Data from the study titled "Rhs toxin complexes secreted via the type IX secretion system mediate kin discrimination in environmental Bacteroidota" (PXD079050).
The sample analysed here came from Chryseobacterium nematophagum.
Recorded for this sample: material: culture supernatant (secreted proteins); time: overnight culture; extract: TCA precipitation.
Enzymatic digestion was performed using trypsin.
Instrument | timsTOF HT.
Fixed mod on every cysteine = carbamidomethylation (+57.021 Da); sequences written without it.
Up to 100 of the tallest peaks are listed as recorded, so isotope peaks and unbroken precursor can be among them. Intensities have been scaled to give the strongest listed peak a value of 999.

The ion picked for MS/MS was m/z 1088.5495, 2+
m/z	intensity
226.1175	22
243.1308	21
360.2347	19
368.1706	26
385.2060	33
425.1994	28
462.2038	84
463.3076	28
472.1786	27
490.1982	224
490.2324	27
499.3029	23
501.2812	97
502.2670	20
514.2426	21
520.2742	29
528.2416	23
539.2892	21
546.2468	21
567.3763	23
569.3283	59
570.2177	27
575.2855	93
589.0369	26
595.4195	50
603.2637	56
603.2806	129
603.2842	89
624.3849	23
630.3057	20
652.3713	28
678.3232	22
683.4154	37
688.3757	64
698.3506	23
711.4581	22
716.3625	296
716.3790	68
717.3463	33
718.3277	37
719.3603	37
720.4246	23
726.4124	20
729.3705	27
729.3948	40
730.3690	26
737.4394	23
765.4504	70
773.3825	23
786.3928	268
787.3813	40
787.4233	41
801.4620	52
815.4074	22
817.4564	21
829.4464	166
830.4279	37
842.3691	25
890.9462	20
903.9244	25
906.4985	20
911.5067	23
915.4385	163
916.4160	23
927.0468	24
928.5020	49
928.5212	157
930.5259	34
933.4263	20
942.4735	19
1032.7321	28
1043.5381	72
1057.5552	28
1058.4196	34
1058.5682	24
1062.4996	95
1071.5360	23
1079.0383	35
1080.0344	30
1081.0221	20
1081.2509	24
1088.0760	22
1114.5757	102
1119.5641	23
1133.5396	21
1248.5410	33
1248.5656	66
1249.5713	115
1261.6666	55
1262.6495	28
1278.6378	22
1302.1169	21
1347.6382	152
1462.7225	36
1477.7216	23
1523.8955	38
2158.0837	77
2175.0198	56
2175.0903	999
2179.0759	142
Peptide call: M(+15.99)ADGVLLLVDAFEGPMPQTR - 99%
Molecular formula: C95H154N24O30S2 | Calculated mass: 2175.0704 Da | Mass error: +6.4 ppm | Cleavages seen: 11 of 19 | From protein: Large ribosomal subunit assembly factor BipA (typA, A0A3M7TIZ1) | Location: 90-109 | Protein's organism: Chryseobacterium nematophagum
Assignments:
716.3625 b(7)
786.3928 y(7)
490.1982 b(5)
829.4464 b(8)
915.4385 y(8)
928.5212 b(9)
1347.6382 y(12)
603.2806 b(6)
1114.5757 b(11)
501.2812 y(4)
1062.4996 y(9)
575.2855 a(6)
462.2038 a(5)
1043.5381 b(10)
765.4504 b(8)-CH4SO
1248.5656 y(11)
1261.6666 b(12)
385.2060 int DGVL
472.1786 b(5)-H2O
729.3705 y(6)
698.3506 b(7)-H2O
1133.5396 y(10)